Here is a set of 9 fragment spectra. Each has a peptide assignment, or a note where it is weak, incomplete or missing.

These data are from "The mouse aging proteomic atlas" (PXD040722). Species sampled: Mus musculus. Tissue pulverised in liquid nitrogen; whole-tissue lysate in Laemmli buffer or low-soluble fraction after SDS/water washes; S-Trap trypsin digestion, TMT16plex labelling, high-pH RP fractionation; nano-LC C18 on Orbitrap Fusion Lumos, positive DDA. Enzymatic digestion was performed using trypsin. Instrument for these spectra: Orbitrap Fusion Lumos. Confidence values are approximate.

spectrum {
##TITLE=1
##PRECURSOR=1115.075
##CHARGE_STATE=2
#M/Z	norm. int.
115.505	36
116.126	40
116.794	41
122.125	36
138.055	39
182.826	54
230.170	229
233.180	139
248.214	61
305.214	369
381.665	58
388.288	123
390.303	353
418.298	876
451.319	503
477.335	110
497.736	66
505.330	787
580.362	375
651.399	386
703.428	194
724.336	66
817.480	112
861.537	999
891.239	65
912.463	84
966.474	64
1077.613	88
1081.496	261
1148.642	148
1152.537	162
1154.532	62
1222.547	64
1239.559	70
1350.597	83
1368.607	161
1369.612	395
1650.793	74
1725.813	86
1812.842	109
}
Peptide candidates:
1. [+304.2071]-LSPTNC[+45.9877]DASEPLAEK[+304.2071] | probable
Species: Mus musculus
Ions assigned: 305.214: cleaved tag; 390.303: a1; 418.298: b1; 451.319: y1; 477.335: a2; 505.330: b2; 580.362: y2; 651.399: y3; 703.428: b4; 817.480: b5; 861.537: y5; 966.474: b6; 1077.613: y7; 1081.496: b7; 1148.642: y8; 1152.537: b8; 1222.547: b9-NH3; 1239.559: b9; 1350.597: b10-H2O; 1368.607: b10

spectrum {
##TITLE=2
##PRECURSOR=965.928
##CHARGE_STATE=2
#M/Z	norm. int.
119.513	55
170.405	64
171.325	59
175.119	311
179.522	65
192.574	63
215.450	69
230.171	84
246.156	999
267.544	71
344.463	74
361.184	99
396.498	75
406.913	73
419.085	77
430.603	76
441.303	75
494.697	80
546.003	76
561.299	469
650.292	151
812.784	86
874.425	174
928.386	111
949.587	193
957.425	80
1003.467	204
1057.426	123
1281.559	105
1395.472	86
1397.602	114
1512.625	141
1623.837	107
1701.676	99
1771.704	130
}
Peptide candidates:
1. [TMTpro]-DDDYDEPTDSLDAR | secure
Modified residues: a TMTpro tag on the N-terminus
Species: Mus musculus
Termini: one end was not made by the enzyme
Ions assigned: 175.119: y1; 246.156: y2; 361.184: y3; 561.299: y5; 650.292: b3; 874.425: y8; 928.386: b5; 1003.467: y9; 1057.426: b6; 1281.559: y11

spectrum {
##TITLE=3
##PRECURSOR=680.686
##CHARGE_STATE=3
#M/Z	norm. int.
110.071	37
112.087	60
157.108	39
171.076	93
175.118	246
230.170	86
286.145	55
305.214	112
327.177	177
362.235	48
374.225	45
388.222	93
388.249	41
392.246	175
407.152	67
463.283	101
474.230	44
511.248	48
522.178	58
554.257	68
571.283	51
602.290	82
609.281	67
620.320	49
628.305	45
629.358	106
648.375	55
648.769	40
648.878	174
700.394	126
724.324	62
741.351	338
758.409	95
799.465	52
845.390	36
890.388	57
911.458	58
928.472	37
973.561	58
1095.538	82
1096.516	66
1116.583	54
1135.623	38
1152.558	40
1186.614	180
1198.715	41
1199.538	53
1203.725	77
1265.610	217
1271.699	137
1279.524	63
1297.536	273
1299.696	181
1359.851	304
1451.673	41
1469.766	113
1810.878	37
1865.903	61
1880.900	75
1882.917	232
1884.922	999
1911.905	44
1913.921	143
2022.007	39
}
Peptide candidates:
1. [TMTpro]-GARGEP[Oxidation]GPSGLP[Oxidation]GPP[Oxidation]GER | favoured
Ions assigned: 112.087: immonium R-NH3; 157.108: y1-H2O; 175.118: y1; 286.145: y5^2+; 305.214: cleaved tag; 362.235: b1; 388.222: b5^2+; 474.230: y4; 554.257: y5-NH3; 571.283: y5; 628.305: y6; 724.324: y7-NH3; 741.351: y7; 758.409: b5-NH3; 911.458: y9; 928.472: b7-NH3; 1095.538: y11; 1152.558: y12; 1186.614: b10; 1265.610: y13; 1271.699: a11; 1299.696: b11; 1451.673: y15; 1469.766: b13

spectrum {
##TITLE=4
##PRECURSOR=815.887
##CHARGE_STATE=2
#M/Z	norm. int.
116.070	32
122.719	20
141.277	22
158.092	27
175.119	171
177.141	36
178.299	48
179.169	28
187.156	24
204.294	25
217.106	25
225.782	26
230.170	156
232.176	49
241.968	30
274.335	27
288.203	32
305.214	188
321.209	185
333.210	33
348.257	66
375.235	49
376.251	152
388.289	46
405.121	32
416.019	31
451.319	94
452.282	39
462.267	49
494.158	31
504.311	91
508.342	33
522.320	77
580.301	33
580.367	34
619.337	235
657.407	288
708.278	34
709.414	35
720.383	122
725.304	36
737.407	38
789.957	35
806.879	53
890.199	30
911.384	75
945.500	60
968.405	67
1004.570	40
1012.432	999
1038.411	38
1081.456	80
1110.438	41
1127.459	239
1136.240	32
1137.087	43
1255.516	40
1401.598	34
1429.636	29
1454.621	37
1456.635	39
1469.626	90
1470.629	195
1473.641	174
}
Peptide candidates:
1. [+304.2071]-AQN[+0.9840]TWGC[+45.9877]GSSLR | probable
Species: Mus musculus
Ions assigned: 158.092: y1-NH3; 175.119: y1; 288.203: y2; 305.214: cleaved tag; 348.257: a1; 375.235: y3; 376.251: b1; 462.267: y4; 504.311: b2; 619.337: b3; 708.278: y7-NH3; 720.383: b4; 725.304: y7; 806.879: precursor-H2O^2+; 911.384: y8; 1012.432: y9; 1110.438: y10-NH3; 1127.459: y10; 1255.516: y11

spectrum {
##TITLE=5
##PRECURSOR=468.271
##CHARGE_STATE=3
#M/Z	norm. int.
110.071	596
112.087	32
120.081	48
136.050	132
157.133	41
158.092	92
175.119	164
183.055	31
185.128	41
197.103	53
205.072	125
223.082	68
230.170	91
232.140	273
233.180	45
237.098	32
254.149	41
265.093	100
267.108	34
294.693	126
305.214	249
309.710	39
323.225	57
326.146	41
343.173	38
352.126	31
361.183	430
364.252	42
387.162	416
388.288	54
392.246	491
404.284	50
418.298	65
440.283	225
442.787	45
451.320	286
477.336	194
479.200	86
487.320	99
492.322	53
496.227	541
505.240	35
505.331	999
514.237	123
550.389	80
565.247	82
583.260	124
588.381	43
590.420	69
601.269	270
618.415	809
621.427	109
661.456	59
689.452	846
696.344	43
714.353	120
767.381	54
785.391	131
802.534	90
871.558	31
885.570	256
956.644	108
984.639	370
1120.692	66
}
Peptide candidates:
1. [TMTpro]-SILALSH[Oxidation]EGR | probable
Modified residues: a TMTpro tag on the N-terminus and oxidation on H7
Species: Mus musculus
Ions assigned: 110.071: immonium H; 112.087: immonium R-NH3; 157.133: int. LA-CO; 158.092: y1-NH3; 175.119: y1; 185.128: int. LA; 232.140: y2; 305.214: cleaved tag; 343.173: y3-H2O; 361.183: y3; 364.252: a1; 392.246: b1; 477.336: a2; 487.320: b2-H2O; 496.227: y4-H2O; 505.331: b2; 514.237: y4; 583.260: y5-H2O; 590.420: a3; 601.269: y5; 618.415: b3; 661.456: a4; 689.452: b4; 696.344: y6-H2O; 714.353: y6; 767.381: y7-H2O; 785.391: y7; 802.534: b5; 871.558: b6-H2O

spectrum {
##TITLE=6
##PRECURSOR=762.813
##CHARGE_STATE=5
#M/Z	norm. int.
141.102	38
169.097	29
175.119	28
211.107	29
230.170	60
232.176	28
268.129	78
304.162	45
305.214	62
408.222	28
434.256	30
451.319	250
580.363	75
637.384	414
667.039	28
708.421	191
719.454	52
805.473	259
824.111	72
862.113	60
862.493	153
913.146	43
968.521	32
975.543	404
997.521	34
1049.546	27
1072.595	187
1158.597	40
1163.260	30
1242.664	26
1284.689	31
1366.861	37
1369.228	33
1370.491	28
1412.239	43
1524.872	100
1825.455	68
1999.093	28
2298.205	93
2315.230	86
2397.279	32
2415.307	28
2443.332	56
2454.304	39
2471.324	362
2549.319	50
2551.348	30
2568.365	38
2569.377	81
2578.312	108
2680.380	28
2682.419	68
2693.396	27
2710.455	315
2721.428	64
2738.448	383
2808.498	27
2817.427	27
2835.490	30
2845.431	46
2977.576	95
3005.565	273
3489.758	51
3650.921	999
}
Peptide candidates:
1. [TMTpro]-EGGK[TMTpro]GPRGETGPAGRP[Oxidation]GEVGPP[Oxidation]GPP[Oxidation]GPAGEK[TMTpro] | outside chance
Ions assigned: 141.102: int. PA-CO; 169.097: int. PA; 211.107: int. PP[Oxidation]; 268.129: int. GPP[Oxidation]; 305.214: cleaved tag; 434.256: b1; 451.319: y1; 580.363: y2; 637.384: y3; 708.421: y4; 805.473: y5; 862.493: y6; 975.543: y7; 1072.595: y8; 1158.597: y22-H2O^2+; 1242.664: y10; 1284.689: b21^2+; 1999.093: b15-NH3; 2298.205: b18-NH3; 2315.230: b18; 2397.279: b19-NH3; 2443.332: a20; 2454.304: b20-NH3; 2471.324: b20; 2551.348: b21-NH3; 2568.365: b21; 2569.377: b21 iso1; 2710.455: a23; 2721.428: b23-NH3; 2738.448: b23; 2835.490: b24; 2977.576: a26; 3005.565: b26

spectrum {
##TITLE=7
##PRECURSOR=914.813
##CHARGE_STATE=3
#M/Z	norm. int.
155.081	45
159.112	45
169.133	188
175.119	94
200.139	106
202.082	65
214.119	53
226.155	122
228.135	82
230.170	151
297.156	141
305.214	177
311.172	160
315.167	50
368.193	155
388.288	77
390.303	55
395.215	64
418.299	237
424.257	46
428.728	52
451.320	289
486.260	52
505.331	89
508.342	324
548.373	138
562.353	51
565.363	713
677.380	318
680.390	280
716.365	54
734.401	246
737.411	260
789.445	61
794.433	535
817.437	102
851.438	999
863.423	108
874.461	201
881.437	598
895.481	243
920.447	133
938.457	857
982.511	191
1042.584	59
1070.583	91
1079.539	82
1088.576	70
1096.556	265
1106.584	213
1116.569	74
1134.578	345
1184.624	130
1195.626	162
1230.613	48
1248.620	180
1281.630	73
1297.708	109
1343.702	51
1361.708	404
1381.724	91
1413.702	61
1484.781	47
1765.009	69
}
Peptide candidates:
1. [TMTpro]-LSGDGM[Oxidation]GPVNISVVNSTGGN[Deamidated]GGK[TMTpro] | secure
Modified residues: a TMTpro tag on the N-terminus, oxidation on M6, deamidation on N20 and a TMTpro tag on K23
Species: Mus musculus
Ions assigned: 155.081: int. GP; 200.139: int. NI-CO; 202.082: int. NS; 214.119: int. VN; 228.135: int. NI; 297.156: int. NIS-H2O; 305.214: cleaved tag; 311.172: int. PVN; 315.167: int. NIS; 368.193: int. GPVN; 390.303: a1; 418.299: b1; 424.257: int. PVNI; 451.320: y1; 505.331: b2; 508.342: y2; 562.353: b3; 565.363: y3; 677.380: b4; 680.390: y4; 734.401: b5; 737.411: y5; 794.433: y6; 817.437: b6-CH4SO; 863.423: b6-H2O; 874.461: b7-CH4SO; 881.437: b6; 895.481: y7; 920.447: b7-H2O; 938.457: b7; 982.511: y8; 1070.583: b9-CH4SO; 1079.539: y9-NH3; 1096.556: y9; 1106.584: a9; 1116.569: b9-H2O; 1134.578: b9; 1184.624: b10-CH4SO; 1195.626: y10; 1230.613: b10-H2O; 1248.620: b10; 1297.708: b11-CH4SO; 1343.702: b11-H2O; 1361.708: b11; 1381.724: y12

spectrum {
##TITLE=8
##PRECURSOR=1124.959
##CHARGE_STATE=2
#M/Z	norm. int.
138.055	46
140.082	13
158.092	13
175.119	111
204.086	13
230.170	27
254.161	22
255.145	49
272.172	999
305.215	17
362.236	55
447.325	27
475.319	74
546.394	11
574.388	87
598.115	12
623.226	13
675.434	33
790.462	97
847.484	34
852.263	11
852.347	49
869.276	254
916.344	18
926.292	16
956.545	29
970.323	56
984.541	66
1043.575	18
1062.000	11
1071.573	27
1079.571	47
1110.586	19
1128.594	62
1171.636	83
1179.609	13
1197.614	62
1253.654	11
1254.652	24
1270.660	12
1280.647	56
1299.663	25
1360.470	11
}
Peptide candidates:
1. [+304.2071]-GIVTDGHSGC[+45.9877]TPC[+45.9877]SC[+45.9877]DPR with an M+2 precursor | probable
Species: Mus musculus
Ions assigned: 158.092: y1-NH3; 175.119: y1; 254.161: y2-H2O; 255.145: y2-NH3; 272.172: y2; 305.215: cleaved tag; 362.236: b1; 447.325: a2; 475.319: b2; 546.394: a3; 574.388: b3; 598.115: int. PC[+45.9877]SC[+45.9877]D; 623.226: y5; 675.434: b4; 790.462: b5; 847.484: b6; 869.276: y7; 956.545: a7; 970.323: y8; 984.541: b7; 1043.575: a8; 1071.573: b8; 1110.586: b9-H2O; 1128.594: b9

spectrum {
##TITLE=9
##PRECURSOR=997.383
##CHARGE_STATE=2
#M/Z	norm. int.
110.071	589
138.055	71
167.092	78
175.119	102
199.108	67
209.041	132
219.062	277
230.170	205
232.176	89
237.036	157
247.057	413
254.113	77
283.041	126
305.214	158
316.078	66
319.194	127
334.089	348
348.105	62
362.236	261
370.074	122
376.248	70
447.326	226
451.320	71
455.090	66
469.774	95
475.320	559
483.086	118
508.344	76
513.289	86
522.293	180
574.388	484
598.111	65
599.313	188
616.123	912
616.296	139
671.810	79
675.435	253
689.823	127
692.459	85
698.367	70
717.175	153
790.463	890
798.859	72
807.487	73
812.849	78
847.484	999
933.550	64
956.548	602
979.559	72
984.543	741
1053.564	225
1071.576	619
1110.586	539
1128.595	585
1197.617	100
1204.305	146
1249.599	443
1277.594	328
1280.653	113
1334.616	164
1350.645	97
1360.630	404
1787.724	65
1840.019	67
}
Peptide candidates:
1. [+304.2071]-GIVTDGHSGC[+45.9877]TPC[+45.9877]SC[+45.9877]D | probable
Species: Mus musculus
Ions assigned: 110.071: immonium H; 199.108: int. TP; 209.041: int. C[+45.9877]S-CO; 219.062: int. PC[+45.9877]-CO; 237.036: int. C[+45.9877]S; 247.057: int. PC[+45.9877]; 283.041: y2; 305.214: cleaved tag; 316.078: int. PC[+45.9877]S-H2O; 334.089: int. PC[+45.9877]S; 348.105: int. C[+45.9877]TP; 362.236: b1; 370.074: y3; 447.326: a2; 475.320: b2; 483.086: int. PC[+45.9877]SC[+45.9877]; 574.388: b3; 598.111: y5-H2O; 616.123: y5; 675.435: b4; 689.823: b11^2+; 717.175: y6; 790.463: b5; 812.849: b13^2+; 847.484: b6; 956.548: a7; 984.543: b7; 1053.564: b8-H2O; 1071.576: b8; 1110.586: b9-H2O; 1128.595: b9; 1204.305: y11; 1249.599: a10; 1277.594: b10; 1360.630: b11-H2O